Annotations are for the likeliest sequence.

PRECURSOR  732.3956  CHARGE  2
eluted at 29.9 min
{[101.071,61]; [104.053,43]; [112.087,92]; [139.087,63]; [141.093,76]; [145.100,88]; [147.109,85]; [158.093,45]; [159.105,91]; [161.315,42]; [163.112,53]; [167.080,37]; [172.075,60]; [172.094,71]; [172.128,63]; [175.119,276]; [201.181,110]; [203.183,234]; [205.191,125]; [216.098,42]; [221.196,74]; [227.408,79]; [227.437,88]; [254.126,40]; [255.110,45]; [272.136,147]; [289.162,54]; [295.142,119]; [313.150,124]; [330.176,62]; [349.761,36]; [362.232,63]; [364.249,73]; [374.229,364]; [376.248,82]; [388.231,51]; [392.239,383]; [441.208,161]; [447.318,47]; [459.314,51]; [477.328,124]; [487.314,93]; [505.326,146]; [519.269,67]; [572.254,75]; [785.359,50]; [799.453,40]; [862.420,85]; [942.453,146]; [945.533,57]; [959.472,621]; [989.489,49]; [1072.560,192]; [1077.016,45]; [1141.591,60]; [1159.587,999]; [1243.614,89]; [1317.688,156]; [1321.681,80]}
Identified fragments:
175.119 → y1
289.162 → y2
388.231 → y3
519.269 → y4
862.420 → y7
959.472 → y8
1072.560 → y9
392.239 → b1
505.326 → b2
945.533 → b6
158.093 → y1-NH3
272.136 → y2-NH3
942.453 → y8-NH3
487.314 → b2-H2O
799.453 → b5-H2O
364.249 → a1
477.328 → a2
295.142 → internal PSQ-H2O
313.150 → internal PSQ
441.208 → internal PSQQ
101.071 → immonium Q
104.053 → immonium M
112.087 → immonium R-NH3
Ranking:
* (itraq8)-SLPSQQMVNR (99%)
Formula: C54[13C]7H106N19[15N]O19S
Monoisotopic mass: 1462.7869 Da
Precursor mass error: -7.0 ppm
Intensity explained: 45%
Bonds covered: 7 of 9
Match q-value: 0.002
Organism: Capra hircus

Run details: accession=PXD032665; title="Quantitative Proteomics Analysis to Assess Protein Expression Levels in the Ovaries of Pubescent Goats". Organism: Capra hircus. Recorded for this sample: strain: Anhui white goat; material: ovary; itraq mix: prepubertal and pubertal ovaries. enzyme=trypsin. Recorded on Q Exactive HF.